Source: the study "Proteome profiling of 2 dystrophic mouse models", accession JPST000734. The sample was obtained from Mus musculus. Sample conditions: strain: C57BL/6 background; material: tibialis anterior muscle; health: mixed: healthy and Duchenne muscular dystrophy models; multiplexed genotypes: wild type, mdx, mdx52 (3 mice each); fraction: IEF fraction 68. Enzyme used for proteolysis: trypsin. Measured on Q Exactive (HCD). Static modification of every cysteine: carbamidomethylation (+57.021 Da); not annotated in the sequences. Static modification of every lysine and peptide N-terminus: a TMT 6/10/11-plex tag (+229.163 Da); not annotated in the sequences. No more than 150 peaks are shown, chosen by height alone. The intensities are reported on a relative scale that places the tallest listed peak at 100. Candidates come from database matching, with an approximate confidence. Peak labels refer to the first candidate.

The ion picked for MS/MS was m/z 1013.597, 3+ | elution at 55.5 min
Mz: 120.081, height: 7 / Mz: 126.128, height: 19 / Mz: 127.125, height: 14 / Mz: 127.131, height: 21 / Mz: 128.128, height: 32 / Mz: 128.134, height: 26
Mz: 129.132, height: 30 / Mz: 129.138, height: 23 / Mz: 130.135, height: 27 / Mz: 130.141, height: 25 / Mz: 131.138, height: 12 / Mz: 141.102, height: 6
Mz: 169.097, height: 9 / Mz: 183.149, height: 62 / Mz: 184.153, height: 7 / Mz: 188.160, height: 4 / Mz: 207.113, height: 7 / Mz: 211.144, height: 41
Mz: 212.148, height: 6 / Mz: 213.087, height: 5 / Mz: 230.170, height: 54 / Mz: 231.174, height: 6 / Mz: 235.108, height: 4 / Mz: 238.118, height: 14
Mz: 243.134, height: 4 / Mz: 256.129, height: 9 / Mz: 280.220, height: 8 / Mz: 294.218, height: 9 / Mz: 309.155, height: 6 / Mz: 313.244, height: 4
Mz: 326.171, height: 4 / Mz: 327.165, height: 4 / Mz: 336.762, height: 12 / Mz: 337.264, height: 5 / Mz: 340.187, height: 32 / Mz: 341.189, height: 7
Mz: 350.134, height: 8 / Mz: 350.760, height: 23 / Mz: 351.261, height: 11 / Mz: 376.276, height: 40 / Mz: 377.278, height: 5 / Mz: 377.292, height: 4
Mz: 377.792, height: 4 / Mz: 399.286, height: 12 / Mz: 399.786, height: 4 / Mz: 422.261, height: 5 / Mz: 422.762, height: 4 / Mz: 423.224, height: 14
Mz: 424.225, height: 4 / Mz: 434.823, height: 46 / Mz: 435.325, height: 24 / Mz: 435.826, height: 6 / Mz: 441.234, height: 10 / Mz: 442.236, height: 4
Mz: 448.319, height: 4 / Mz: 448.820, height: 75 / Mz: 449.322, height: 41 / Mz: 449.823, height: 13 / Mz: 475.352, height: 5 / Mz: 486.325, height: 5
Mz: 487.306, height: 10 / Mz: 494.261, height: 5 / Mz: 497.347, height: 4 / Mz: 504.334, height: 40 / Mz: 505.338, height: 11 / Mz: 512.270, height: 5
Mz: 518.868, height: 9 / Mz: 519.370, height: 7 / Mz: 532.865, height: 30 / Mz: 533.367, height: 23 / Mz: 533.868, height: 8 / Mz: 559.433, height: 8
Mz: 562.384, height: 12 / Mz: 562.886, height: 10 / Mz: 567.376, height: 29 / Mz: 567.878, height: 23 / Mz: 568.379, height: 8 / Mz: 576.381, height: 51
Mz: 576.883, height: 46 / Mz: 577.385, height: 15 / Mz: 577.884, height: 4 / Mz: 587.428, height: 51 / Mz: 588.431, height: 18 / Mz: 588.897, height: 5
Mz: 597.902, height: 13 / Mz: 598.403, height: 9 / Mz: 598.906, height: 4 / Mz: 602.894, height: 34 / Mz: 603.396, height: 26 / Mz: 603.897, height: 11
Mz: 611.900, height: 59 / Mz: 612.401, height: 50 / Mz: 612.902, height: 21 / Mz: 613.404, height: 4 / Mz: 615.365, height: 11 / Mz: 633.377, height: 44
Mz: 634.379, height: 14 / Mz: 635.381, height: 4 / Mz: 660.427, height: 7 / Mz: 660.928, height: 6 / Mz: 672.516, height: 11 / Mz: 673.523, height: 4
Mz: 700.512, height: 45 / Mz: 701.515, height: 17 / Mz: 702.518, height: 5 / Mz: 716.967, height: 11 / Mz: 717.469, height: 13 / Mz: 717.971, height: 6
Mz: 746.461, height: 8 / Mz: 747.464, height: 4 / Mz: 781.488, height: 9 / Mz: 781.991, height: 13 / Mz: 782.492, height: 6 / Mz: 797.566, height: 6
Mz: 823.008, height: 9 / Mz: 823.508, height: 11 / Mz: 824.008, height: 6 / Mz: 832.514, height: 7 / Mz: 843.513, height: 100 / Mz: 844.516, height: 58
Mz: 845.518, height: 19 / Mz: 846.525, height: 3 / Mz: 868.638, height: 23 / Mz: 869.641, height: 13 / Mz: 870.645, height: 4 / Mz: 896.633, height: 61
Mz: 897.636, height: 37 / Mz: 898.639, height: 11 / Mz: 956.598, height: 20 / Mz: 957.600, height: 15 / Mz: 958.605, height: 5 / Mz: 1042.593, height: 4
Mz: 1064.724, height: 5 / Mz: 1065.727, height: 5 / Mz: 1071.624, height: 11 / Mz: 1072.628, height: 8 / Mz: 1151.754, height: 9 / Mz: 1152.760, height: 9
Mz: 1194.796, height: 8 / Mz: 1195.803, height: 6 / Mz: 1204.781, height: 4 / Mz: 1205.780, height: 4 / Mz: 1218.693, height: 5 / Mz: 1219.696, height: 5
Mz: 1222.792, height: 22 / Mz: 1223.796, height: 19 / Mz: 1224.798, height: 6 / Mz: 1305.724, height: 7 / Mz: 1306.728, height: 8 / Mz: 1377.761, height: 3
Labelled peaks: y1 +K (376.276), y2 +Q (504.334), y3 +E (633.377), y4 +I (746.461), y5 +P (843.513), y5++ (422.261), y6 +L (956.598), y7 +D (1071.624), y8 +F (1218.693), y9 +S (1305.724), b1 +K (587.428), b1++ (294.218), b2 +L (700.512), b2++ (350.760), b3 +P (797.566), b3++ (399.286), b4 +V (896.633), b4++ (448.820), b5++ +P (497.347), b6 +A (1064.724), b6++ (532.865), b7 +S (1151.754), b7++ (576.381), b8 +A (1222.792), b8++ (611.900), b9++ +P (660.427), b10++ +L (716.967), b11++ +E (781.488), y2-H2O (486.325), y2-NH3 (487.306), y3-H2O (615.365), b7-H2O++ (567.376), b8-H2O (1204.781), b8-H2O++ (602.894), b12-H2O++ (823.008), a1 (559.433), a2 (672.516), a4 (868.638), a8 (1194.796), internal-PA-CO (141.102), internal-PA (169.097), internal-LP-CO (183.149), internal-SF-CO (207.113), internal-LP (211.144), internal-SF (235.108), internal-PAS-H2O (238.118), internal-LE (243.134), internal-PAS (256.129), internal-DLP (326.171), internal-PASA (327.165), internal-PLE (340.187), internal-SFD (350.134), internal-PLET (441.234), internal-PLETA (512.270), Imm-F (120.081), whole tag (230.170), tag reporter (126.128), tag reporter (127.125), tag reporter (127.131), tag reporter (128.128), tag reporter (128.134), tag reporter (129.132), tag reporter (129.138), tag reporter (130.135), tag reporter (130.141), tag reporter (131.138), internal-LP-CO M+1 (184.153), internal-LP M+1 (212.148), whole tag M+1 (231.174), internal-PLE M+1 (341.189), b2++ M+1 (351.261), y1 M+1 (377.278), b3++ M+1 (399.786), y5++ M+1 (422.762), internal-PLET M+1 (442.236), b4++ M+1 (449.322), b4++ M+2 (449.823), y2 M+1 (505.338), b6++ M+1 (533.367), b6++ M+2 (533.868), b7-H2O++ M+1 (567.878), b7-H2O++ M+2 (568.379), b7++ M+1 (576.883), b7++ M+2 (577.385), b7++ M+3 (577.884), b1 M+1 (588.431), b8-H2O++ M+1 (603.396), b8-H2O++ M+2 (603.897), b8++ M+1 (612.401), b8++ M+2 (612.902), b8++ M+3 (613.404), y3 M+1 (634.379), y3 M+2 (635.381), b9++ M+1 (660.928), a2 M+1 (673.523), b2 M+1 (701.515), b2 M+2 (702.518), b10++ M+1 (717.469), b10++ M+2 (717.971), y4 M+1 (747.464), b11++ M+1 (781.991), b11++ M+2 (782.492), b12-H2O++ M+1 (823.508), b12-H2O++ M+2 (824.008), y5 M+1 (844.516), y5 M+2 (845.518), y5 M+3 (846.525), a4 M+1 (869.641), a4 M+2 (870.645), b4 M+1 (897.636), b4 M+2 (898.639), y6 M+1 (957.600), y6 M+2 (958.605), b6 M+1 (1065.727), y7 M+1 (1072.628), b7 M+1 (1152.760), a8 M+1 (1195.803), b8-H2O M+1 (1205.780), y8 M+1 (1219.696), b8 M+1 (1223.796), b8 M+2 (1224.798), y9 M+1 (1306.728)
Putative peptide: KLPVPASAPLETASFDLPIEQK (0.99)
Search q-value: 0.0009; Taxon: Mus musculus; Order taken from the database: T12-A13